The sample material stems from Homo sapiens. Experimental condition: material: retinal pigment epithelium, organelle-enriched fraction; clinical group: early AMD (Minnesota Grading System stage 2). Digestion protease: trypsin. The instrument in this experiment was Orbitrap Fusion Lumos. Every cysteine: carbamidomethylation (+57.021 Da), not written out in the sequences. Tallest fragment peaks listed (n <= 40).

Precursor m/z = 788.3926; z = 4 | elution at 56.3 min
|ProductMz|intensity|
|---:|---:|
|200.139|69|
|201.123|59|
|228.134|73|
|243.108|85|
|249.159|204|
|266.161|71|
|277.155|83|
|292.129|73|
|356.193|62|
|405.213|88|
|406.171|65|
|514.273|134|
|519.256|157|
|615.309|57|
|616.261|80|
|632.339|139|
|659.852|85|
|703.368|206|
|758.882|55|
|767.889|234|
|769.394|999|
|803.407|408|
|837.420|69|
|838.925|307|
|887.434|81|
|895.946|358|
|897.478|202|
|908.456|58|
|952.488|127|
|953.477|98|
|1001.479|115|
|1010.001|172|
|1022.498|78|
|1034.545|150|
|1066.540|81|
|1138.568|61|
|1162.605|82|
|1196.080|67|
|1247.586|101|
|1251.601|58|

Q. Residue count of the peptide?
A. Number of residues: 30.

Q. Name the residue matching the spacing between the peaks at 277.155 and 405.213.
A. Spacing 128.058 -> glutamine (Q), residue mass 128.059.

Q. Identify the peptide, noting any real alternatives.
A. IYQNIQDGSLDLNAAESGVQHKPSAPQGGR, secure

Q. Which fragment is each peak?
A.
m/z 514.273: y5
m/z 769.394: y8
m/z 1034.545: y10
m/z 1162.605: y11
m/z 659.852: y13²⁺
m/z 703.368: y14²⁺
m/z 767.889: y15²⁺
m/z 803.407: y16²⁺
m/z 838.925: y17²⁺
m/z 895.946: y18²⁺
m/z 952.488: y19²⁺
m/z 1010.001: y20²⁺
m/z 1066.540: y21²⁺
m/z 1138.568: y23²⁺
m/z 1196.080: y24²⁺
m/z 277.155: b2
m/z 405.213: b3
m/z 519.256: b4
m/z 632.339: b5
m/z 1247.586: b11
m/z 758.882: y15-H2O²⁺
m/z 887.434: y18-NH3²⁺
m/z 1251.601: y25-NH3²⁺
m/z 615.309: b5-NH3
m/z 249.159: a2
m/z 200.139: internal NI-CO
m/z 201.123: internal SL
m/z 228.134: internal NI
m/z 243.108: internal QN
m/z 266.161: internal HK
m/z 292.129: internal YQ
m/z 356.193: internal QNI
m/z 406.171: internal YQN

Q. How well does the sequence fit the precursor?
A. The error is -2.4 ppm relative to the theoretical m/z of 788.3945.

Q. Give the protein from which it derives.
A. Ras-related protein Rab-14 (RAB14, P61106), residues 172 to 201.

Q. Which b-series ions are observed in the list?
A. b2, b3, b4, b5 and b11.